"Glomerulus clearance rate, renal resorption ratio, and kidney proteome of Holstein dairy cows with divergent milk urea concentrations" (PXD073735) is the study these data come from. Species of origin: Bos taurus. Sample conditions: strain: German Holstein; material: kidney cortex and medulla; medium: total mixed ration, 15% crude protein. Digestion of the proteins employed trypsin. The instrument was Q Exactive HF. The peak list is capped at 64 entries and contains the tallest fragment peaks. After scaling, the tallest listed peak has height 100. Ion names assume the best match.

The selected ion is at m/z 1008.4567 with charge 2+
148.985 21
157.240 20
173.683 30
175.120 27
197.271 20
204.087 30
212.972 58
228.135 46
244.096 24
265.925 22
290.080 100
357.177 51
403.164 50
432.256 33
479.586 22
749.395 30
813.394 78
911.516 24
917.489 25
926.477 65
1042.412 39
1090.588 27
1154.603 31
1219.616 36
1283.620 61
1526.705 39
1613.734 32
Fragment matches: 175.120: y(1) | 290.080: b(2) | 403.164: b(3) | 432.256: y(4) | 749.395: y(7)-CH4SO | 813.394: y(7) | 926.477: y(8) | 1090.588: y(10)-CH4SO | 1154.603: y(10) | 1283.620: y(11) | 1526.705: y(13) | 1613.734: y(14)
Top candidate: C(pam)DLSNEEDILSM(ox)FSAVR
Confidence: almost certain, 99%
Competing matches: none
Modifications: propionamide on C1 and oxidation on M12 | Explained intensity: 55% | Bonds covered: 9 of 16 | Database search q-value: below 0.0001 | Neutral mass: 2014.899 Da | Stretches of unproven order: C1-D2, N5-E6, D8-I9, S11-F13, S14-V16